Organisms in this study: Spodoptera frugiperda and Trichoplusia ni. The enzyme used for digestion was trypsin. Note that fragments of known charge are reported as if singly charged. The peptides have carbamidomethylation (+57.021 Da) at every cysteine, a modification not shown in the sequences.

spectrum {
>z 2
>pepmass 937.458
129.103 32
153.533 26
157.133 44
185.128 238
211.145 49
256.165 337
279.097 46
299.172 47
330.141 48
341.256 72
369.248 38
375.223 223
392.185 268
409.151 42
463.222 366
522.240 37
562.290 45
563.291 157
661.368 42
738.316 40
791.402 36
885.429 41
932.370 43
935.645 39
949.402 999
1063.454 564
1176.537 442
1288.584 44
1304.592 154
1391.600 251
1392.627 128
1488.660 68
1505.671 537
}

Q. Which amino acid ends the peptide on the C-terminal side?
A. R = arginine.

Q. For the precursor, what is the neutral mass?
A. 1872.901 Da, which is the difference m/z − 1.00728 multiplied by 2.

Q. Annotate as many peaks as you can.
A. y8 = 949.402, y9 = 1063.454, y13 = 1505.671, y10 = 1176.537, b3 = 256.165, y12 = 1391.600, b2 = 185.128, y11 = 1304.592, a4 = 341.256, y13-NH3 = 1488.660, int(NSQ) = 330.141, int(AIN) = 299.172, a2 = 157.133, y8-NH3 = 932.370, y6 = 738.316, b4 = 369.248, y4 = 522.240

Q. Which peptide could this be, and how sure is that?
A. LAAINSQLNPNSEESMR (confident)

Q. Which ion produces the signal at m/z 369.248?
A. The ion b4 accounts for m/z 369.248: the first 4 residues (LAAI), charge 1+.

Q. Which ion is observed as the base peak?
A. m/z 949.402 is identified as y8, representing the last 8 residues (PNSEESMR), charge 1+.

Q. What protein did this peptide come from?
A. Uncharacterized protein LOC113494172 (LOC113494172, A0A7E5VJ06, Trichoplusia ni), residues 246 to 262.